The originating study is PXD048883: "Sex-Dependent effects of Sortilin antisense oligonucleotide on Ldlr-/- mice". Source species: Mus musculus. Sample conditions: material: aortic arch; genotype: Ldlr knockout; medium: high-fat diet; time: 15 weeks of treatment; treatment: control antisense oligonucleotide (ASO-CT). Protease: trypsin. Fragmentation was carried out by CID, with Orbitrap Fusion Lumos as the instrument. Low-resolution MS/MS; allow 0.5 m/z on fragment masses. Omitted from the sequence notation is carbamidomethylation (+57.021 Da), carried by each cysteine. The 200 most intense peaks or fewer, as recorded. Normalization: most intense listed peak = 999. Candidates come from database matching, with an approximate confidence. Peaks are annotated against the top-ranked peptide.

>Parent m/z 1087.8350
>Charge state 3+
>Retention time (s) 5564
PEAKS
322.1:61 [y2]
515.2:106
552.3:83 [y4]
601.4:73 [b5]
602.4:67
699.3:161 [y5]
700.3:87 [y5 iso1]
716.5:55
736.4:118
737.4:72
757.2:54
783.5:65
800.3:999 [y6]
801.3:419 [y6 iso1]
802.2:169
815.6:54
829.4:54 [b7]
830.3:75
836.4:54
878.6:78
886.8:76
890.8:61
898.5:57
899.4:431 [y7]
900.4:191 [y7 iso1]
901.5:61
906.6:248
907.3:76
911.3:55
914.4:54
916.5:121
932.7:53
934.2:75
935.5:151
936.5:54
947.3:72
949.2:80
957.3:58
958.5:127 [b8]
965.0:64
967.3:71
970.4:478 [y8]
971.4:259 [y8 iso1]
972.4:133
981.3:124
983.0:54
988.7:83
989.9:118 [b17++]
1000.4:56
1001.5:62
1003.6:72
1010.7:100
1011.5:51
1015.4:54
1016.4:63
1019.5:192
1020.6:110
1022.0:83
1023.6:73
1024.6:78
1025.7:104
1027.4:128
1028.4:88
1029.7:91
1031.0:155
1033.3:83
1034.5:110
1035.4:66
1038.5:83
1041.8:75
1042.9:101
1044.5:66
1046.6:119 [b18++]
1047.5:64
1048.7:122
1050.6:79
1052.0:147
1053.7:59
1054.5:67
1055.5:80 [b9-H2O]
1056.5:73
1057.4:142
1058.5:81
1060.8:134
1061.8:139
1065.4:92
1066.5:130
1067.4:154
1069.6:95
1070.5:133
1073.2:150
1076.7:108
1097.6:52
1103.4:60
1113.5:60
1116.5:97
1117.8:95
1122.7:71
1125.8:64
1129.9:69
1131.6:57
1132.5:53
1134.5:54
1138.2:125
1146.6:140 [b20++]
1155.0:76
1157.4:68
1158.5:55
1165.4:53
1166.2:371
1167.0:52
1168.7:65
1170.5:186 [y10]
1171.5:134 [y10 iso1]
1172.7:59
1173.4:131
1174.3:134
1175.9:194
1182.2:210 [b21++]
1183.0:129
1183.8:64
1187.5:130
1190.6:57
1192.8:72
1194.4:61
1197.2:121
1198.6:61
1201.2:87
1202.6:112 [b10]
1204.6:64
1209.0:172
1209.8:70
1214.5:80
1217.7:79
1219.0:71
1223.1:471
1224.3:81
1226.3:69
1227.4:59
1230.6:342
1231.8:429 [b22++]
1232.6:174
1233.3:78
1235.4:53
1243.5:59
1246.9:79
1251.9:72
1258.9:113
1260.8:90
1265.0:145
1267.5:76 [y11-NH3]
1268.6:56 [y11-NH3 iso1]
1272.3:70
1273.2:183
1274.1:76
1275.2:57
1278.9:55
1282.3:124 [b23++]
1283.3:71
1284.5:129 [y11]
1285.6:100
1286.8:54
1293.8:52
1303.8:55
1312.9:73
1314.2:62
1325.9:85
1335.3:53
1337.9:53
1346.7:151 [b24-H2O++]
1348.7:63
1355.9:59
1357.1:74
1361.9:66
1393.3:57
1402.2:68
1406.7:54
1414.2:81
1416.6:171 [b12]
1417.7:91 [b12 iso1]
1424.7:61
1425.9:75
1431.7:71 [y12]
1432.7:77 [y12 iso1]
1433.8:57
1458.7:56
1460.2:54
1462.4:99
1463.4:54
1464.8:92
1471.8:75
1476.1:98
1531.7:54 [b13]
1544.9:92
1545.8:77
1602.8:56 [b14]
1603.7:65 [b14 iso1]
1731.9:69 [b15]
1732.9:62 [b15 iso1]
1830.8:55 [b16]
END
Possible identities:
1. KMDLIDLEDETIDAEVM(+15.99)NSLAVTM(+15.99)DDFR: highly likely
Mods: oxidation on M17 and oxidation on M24
Theoretical neutral mass: 3260.4775 Da
Precursor mass error: +1.7 ppm
Backbone bonds with an ion: 17 of 27
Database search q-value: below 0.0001
From protein: Transitional endoplasmic reticulum ATPase (Vcp, Q01853)
Residues: 426-453
Residues whose order the peaks leave open: K1-I5, D6-L7, D9-E10, T11-I12, S19-L20, F27-R28